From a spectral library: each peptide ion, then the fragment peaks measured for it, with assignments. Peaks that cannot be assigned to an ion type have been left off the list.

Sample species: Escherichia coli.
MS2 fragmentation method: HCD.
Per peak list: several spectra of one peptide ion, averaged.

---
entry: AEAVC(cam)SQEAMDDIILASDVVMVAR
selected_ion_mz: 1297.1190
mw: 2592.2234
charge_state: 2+
peakList:
  133.043: 9  # imm C(cam)
  173.092: 5  # a2
  175.119: 23  # y1
  201.087: 33  # b2
  216.098: 5  # int(SQ)
  246.156: 33  # y2
  248.070: 6  # int(C(cam)S)
  258.109: 6  # int(QE)
  260.107: 8  # int(VC(cam))
  272.124: 72  # b3
  329.146: 7  # int(QEA)
  331.144: 9  # int(AVC(cam))
  343.198: 21  # a4
  345.141: 5  # int(SQE)
  345.225: 18  # y3
  358.119: 8  # int(C(cam)SQ-H2O)
  371.193: 25  # b4
  376.129: 19  # int(C(cam)SQ)
  416.178: 6  # int(SQEA)
  476.266: 36  # y4
  503.229: 5  # a5
  505.172: 17  # int(C(cam)SQE)
  531.224: 10  # b5
  575.334: 23  # y5
  618.256: 6  # b6
  674.403: 34  # y6
  728.302: 5  # b7-H2O
  746.314: 14  # b7
  789.431: 17  # y7
  875.357: 17  # b8
  876.462: 62  # y8
  946.394: 13  # b9
  947.499: 83  # y9
  1060.583: 100  # y10
  1077.433: 5  # b10
  1173.667: 77  # y11
  1286.753: 29  # y12
  1307.487: 7  # b12
  1401.778: 32  # y13
  1420.572: 4  # b13
  1516.807: 53  # y14
  1647.846: 48  # y15
  1718.882: 47  # y16
  1829.913: 6  # y17-H2O
  1847.929: 24  # y17
  1958.967: 6  # y18-NH3
  1975.985: 6  # y18
  2063.021: 13  # y19
  2223.053: 6  # y20
Confidence: secure

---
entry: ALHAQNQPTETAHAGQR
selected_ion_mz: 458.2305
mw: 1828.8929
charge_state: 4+
peakList:
  101.072: 21  # imm Q
  110.072: 78  # imm H
  157.134: 23  # a2
  158.093: 14  # y1-NH3
  171.113: 36  # int(PT-CO)
  175.119: 86  # y1
  181.097: 24  # int(PT-H2O)
  199.108: 21  # int(PT)
  200.103: 13  # int(AQ)
  251.151: 24  # int(LH)
  284.651: 44  # y5(2+)
  304.177: 22  # b3-H2O
  309.654: 31  # b6-NH3(2+)
  318.167: 30  # b6(2+)
  320.170: 10  # y6(2+)
  322.188: 69  # b3
  356.513: 13  # y10(3+)
  360.200: 50  # y3
  370.694: 23  # y7(2+)
  393.226: 29  # b4
  426.210: 29  # y8-H2O(2+)
  431.237: 100  # y4
  435.215: 21  # y8(2+)
  451.205: 10  # int(HAQN)
  476.733: 12  # y9-H2O(2+)
  485.740: 42  # y9(2+)
  521.284: 44  # b5
  534.266: 61  # y10(2+)
  568.296: 74  # y5
  589.782: 15  # y11-NH3(2+)
  635.326: 27  # b6
  639.334: 44  # y6
  740.381: 60  # y7
  869.423: 40  # y8
  970.471: 34  # y9
Confidence: secure